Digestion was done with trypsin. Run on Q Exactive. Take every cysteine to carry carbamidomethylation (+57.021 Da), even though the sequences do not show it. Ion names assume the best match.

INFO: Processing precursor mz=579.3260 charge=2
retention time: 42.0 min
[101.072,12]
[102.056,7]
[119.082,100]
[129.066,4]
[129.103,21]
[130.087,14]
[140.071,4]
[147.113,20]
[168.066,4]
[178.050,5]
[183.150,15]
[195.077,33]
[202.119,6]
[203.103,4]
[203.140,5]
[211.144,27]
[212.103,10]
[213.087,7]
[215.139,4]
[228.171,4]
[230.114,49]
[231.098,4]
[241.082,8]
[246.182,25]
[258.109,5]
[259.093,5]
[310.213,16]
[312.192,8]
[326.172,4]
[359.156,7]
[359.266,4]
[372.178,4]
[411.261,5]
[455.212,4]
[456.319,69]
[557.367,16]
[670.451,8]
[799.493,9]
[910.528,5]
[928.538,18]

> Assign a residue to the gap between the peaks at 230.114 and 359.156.
It works out to 129.042, which fits glutamate (E) (residue mass 129.043).

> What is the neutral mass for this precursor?
It is 1156.637 Da, since (m/z − 1.00728) × 2 gives that value.

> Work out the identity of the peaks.
immonium Q 101.072, immonium E 102.056, y1-H2O 129.103, y1-NH3 130.087, y1 147.113, int(PL-CO) 183.150, a2 202.119, int(PL) 211.144, b2-H2O 212.103, b2-NH3 213.087, int(LT) 215.139, y2-H2O 228.171, b2 230.114, int(EQ[+0.9840]-CO) 231.098, int(EQ[+0.9840]-H2O) 241.082, y2 246.182, int(QE) 258.109, int(EQ[+0.9840]) 259.093, int(PLV) 310.213, int(LTP) 312.192, b3 359.156, y3 359.266, int(EQ[+0.9840]L) 372.178, int(TPLV) 411.261, y4 456.319, y5 557.367, y6 670.451, y7 799.493, y8-H2O 910.528, y8 928.538

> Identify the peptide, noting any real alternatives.
1. TQEQ[+0.9840]LTPLVK	0.99

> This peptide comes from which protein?
Apolipoprotein A-II (APOA2, P83704), residues 45 to 54.

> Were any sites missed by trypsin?
The peptide contains none.